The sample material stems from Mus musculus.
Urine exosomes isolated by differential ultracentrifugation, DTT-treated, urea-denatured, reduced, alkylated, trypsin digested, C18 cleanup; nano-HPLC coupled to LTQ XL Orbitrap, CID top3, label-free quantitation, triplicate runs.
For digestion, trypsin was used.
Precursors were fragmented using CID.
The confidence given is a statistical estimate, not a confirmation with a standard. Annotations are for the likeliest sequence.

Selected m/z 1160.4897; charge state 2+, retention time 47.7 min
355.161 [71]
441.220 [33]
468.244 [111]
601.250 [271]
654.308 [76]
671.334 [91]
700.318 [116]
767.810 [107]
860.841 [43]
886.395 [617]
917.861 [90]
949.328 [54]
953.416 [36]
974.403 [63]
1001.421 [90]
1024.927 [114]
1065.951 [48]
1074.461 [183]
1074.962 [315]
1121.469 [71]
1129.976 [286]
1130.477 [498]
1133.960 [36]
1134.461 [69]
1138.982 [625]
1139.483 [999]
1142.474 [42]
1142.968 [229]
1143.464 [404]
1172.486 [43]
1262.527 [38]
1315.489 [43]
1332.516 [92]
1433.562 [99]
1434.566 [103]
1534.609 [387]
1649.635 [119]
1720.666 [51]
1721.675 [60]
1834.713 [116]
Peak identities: 441.220: y3 +EHR; 601.250: y4 +C[+57.0215]; 700.318: y5 +V; 886.395: y6 +W; 1001.421: y7 +D; 1172.486: y9 +GN; 1332.516: y10 +C[+57.0215]; 1433.562: y11 +T; 1534.609: y12 +T; 767.810: y12^2; 1649.635: y13 +D; 1720.666: y14 +A; 860.841: y14^2; 1834.713: y15 +N; 917.861: y15^2; 974.403: y16^2 +I; 1024.927: y17^2 +T; 1074.461: y18^2 +V; 671.334: b6; 1434.566: b13; 1315.489: y10-17; 1065.951: y18-17^2; 355.161: b3-18; 468.244: b4-18; 654.308: b6-17; 1130.477: b10-18; 1074.962: y18^2 isotope; 1721.675: y14 isotope
Top candidate: [+43.0058]-EVTINADTTC[+57.0215]GNDWVC[+57.0215]EHR
Conf.: 85%
PTMs: carbamylation on the N-terminus, carbamidomethylation on C10 and carbamidomethylation on C16
Formula: C93H142N30O36S2
Bonds covered: 15 of 18
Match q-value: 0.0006
Neutral mass: 2318.965 Da